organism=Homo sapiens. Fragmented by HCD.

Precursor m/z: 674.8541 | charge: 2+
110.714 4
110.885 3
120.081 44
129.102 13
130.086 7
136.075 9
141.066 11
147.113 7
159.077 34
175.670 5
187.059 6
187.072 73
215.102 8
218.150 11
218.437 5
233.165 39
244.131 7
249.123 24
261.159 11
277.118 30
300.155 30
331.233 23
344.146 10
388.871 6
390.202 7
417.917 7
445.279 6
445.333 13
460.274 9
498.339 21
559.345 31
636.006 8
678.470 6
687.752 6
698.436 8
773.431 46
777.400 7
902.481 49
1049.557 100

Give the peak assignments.
F immonium 120.081
y1-H2O+ 129.102
y1-NH3+ 130.086
y1+ 147.113
a2+ 159.077
b2+ 187.072
VD internal 215.102
y2+ 218.150
IF-CO internal 233.165
FE-CO internal 249.123
IF internal 261.159
FE internal 277.118
b3+ 300.155
y3+ 331.233
EVD internal 344.146
EIF internal 390.202
y4+ 460.274
y5+ 559.345
y7+ 773.431
y8+ 902.481
y9+ 1049.557

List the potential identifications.
GEIFEVDVEIAK
How sure: 0.99
Alternatives: none in contention

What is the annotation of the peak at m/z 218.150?
m/z 218.150 is identified as y2+, representing the last 2 residues (AK), charge 1+.